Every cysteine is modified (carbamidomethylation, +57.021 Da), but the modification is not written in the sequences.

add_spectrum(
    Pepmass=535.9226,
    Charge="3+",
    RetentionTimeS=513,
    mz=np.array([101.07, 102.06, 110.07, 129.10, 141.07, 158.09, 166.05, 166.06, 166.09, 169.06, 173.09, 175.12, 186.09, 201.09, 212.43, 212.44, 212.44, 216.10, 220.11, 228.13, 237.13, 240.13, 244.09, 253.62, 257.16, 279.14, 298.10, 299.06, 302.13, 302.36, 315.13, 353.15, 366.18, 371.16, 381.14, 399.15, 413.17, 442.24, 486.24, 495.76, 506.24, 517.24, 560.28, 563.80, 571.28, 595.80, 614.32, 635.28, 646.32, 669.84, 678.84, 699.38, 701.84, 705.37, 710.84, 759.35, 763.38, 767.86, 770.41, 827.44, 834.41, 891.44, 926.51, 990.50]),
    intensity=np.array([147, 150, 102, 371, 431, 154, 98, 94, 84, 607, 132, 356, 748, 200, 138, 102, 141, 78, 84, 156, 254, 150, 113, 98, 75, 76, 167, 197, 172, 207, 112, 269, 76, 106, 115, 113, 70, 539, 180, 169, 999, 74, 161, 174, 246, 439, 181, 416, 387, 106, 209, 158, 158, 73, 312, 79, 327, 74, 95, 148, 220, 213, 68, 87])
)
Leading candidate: ANQ(deam)TAEVQKEPSM(ox)R 99%
Molecular formula: C64H108N20O26S; Calculated monoisotopic mass: 1604.7464 Da; Error: -0.3 ppm; Matched intensity: 71%; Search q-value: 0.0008; From protein: Dihydrolipoyllysine-residue succinyltransferase component of 2-oxoglutarate dehydrogenase complex (sucB, Q5ZY40); Location: 158-171; Protein's organism: Legionella pneumophila
Assigned peaks:
imm. Q 101.07
imm. E 102.06
a2 158.09
b2-NH3 169.06
internal-TA 173.09
y1 175.12
b2 186.09
internal-AE 201.09
internal-NQ(deam)-CO 216.10
internal-VQ 228.13
internal-NQ(deam) 244.09
y4²⁺ 253.62
internal-QK 257.16
b3-NH3 298.10
internal-Q(deam)TA 302.13
b3 315.13
b4-NH3 399.15
y4-CH4SO 442.24
b9²⁺ 486.24
y8²⁺ 495.76
y4 506.24
y9²⁺ 560.28
y10-CH4SO²⁺ 563.80
y5-CH4SO 571.28
y10²⁺ 595.80
y11-CH4SO²⁺ 614.32
y5 635.28
y11²⁺ 646.32
y12-CH4SO²⁺ 678.84
y6-CH4SO 699.38
y12-H2O²⁺ 701.84
y12²⁺ 710.84
y13-NH3²⁺ 759.35
y6 763.38
y13²⁺ 767.86
y7-CH4SO 827.44
y7 891.44
y8-CH4SO 926.51
y8 990.50

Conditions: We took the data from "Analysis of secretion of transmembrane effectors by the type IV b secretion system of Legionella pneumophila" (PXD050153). Organism(s): Legionella pneumophila. The digest was prepared with trypsin. Which instrument and fragmentation? Q Exactive and HCD.